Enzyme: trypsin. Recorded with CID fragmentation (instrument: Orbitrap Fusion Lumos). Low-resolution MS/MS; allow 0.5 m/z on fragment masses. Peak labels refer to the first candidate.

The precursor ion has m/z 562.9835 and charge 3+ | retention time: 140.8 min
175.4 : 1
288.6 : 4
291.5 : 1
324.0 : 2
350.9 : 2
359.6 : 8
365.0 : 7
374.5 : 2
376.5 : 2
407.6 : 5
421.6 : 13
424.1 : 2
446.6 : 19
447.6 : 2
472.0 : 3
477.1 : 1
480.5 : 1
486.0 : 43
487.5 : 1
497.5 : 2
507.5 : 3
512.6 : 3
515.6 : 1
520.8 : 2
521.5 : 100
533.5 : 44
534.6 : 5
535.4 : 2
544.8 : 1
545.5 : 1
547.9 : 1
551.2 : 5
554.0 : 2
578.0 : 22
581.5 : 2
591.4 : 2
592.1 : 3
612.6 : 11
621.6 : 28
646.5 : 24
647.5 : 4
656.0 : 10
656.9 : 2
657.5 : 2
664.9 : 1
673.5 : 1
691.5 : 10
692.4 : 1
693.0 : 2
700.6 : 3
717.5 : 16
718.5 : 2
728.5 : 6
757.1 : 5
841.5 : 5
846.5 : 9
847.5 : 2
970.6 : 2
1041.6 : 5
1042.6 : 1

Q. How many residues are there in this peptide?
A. 13 residues in total.

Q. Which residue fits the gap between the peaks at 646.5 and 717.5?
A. The spacing comes out at 71.0. That corresponds to alanine (A), residue mass 71.0.

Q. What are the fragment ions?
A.
359.6 → y7++ or y3
365.0 → b4++
421.6 → b5++
446.6 → y4
447.6 → y4 13C
486.0 → b6++
512.6 → b7-H2O++
521.5 → b7++
533.5 → y5
534.6 → y5 13C
578.0 → b8++
612.6 → b9-H2O++
621.6 → b9++
646.5 → y6
647.5 → y6 13C
656.0 → b10-H2O++
691.5 → b11-H2O++
717.5 → y7
718.5 → y7 13C
728.5 → b4
757.1 → b12++
841.5 → b5
846.5 → y8
847.5 → y8 13C
970.6 → b6
1041.6 → b7
1042.6 → b7 13C

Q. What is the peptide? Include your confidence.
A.
1. [TMT6plex]-HVDFLEAISSALR [99%]

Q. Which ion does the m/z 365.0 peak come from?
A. m/z: 365.0 | Ion: b4++ | Description: the first 4 residues (HVDF), charge 2+

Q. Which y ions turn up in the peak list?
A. y4, y5, y6, y7 and y8.